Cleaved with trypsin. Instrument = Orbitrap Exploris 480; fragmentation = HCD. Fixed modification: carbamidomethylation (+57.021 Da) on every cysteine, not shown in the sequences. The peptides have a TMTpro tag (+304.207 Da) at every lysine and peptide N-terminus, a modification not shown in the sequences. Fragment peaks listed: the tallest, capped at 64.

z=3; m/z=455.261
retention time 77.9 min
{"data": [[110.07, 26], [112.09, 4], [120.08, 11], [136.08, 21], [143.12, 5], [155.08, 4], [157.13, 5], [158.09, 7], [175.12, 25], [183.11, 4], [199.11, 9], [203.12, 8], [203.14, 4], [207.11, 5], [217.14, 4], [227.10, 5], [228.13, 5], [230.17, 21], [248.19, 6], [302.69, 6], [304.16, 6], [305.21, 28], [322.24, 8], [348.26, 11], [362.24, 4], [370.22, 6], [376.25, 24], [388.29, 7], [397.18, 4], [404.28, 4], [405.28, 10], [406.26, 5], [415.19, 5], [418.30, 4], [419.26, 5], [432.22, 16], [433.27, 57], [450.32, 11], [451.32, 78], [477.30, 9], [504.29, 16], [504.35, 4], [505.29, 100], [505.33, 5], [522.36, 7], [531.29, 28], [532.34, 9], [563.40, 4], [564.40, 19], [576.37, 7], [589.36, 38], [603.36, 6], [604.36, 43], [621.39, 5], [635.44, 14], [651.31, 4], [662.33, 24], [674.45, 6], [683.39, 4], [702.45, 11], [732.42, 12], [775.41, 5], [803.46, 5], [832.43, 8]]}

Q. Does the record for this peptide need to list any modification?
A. No, none to report.

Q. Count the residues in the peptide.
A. Residue count: 9.

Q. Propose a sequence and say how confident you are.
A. QVGLMVQER (99%)

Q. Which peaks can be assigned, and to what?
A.
- immonium R-17, 112.09
- y(1)-17, 158.09
- y(1), 175.12
- y(2), 304.16
- whole tag, 305.21
- a(1), 405.28
- y(3)-17, 415.19
- y(3), 432.22
- b(1), 433.27
- a(2), 504.35
- y(4), 531.29
- b(2), 532.34
- b(3), 589.36
- y(5), 662.33
- a(4), 674.45
- b(4), 702.45
- y(6), 775.41
- y(7), 832.43

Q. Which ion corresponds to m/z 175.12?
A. m/z 175.12 = y(1); the last residue (R), charge 1+.

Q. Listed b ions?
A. b1, b2, b3 and b4.

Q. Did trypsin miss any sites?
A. None present.

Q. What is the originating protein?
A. Alpha-aminoadipic semialdehyde dehydrogenase (ALDH7A1, P49419), residues 281 to 289.